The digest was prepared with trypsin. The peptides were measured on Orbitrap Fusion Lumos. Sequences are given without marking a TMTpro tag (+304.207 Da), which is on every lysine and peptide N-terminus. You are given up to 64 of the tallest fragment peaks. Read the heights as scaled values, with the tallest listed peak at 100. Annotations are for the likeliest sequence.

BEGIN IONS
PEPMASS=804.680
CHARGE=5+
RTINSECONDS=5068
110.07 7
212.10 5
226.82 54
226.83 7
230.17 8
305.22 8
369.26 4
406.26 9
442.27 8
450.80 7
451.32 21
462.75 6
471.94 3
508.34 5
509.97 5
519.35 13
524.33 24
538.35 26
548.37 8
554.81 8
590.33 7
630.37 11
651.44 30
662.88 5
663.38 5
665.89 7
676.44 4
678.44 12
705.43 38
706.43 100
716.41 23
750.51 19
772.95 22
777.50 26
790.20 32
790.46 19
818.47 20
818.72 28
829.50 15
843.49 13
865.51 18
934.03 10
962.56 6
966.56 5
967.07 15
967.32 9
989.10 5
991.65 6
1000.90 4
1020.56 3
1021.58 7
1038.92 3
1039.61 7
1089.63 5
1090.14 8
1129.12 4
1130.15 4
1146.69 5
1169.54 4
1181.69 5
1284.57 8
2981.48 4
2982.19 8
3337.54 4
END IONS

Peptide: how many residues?
Number of residues: 25.

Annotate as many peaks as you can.
ion	m/z
immonium H	110.07
intact tag	305.22
b1^2	369.26
b2^2	450.80
y1	451.32
b3^2	524.33
y2	538.35
b5^2	630.37
y3	651.44
b6^2	665.89
b7^2	716.41
y4	750.51
b8^2	772.95
b9^2	829.50
y6	991.65
y14^2	1089.63
y16^2	1181.69

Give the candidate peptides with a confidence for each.
KYFPDATILALTTNEKTAHQLVLSK (prob. 0.99)

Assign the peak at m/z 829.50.
At m/z 829.50 the ion is b9^2, which denotes the first 9 residues (KYFPDATIL), charge 2+.

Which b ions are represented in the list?
b1, b2, b3, b5, b6, b7, b8 and b9.